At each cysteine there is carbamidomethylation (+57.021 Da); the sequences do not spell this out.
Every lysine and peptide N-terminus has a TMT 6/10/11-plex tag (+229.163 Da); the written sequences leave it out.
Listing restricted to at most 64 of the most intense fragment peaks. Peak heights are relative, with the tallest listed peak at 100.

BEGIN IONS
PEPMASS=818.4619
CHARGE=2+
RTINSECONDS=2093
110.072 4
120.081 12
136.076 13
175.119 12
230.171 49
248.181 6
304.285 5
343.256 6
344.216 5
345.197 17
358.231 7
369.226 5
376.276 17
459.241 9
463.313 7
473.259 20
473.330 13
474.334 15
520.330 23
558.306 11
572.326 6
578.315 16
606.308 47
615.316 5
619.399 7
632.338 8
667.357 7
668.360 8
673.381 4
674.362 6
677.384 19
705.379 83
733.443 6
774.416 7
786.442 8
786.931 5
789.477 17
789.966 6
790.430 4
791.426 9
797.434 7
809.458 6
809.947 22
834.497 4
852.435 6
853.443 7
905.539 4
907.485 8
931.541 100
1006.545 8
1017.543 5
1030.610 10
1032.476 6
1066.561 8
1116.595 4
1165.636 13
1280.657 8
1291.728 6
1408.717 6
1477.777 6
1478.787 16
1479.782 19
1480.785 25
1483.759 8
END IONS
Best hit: DNFVPTNVGSK, probability 99%
PTMs: only the fixed ones
Taxon: Rattus norvegicus
Residues the ladder does not order: none
Fragment matches: {"imm F": 120.08, "intact tag": 230.17, "b1": 345.20, "y1": 376.28, "b2": 459.24, "y2": 463.31, "y3": 520.33, "a3": 578.32, "b3": 606.31, "y4": 619.40, "a4": 677.38, "b4": 705.38, "y5": 733.44, "precursor-H2O^2": 809.46, "precursor-NH3^2": 809.95, "y6": 834.50, "y7": 931.54, "y8": 1030.61, "b8": 1116.60, "y10": 1291.73}

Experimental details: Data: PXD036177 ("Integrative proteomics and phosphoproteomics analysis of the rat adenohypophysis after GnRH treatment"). The sample originates from Rattus norvegicus. Digestion protease: trypsin. Instrument: Q Exactive HF; fragmentation: HCD.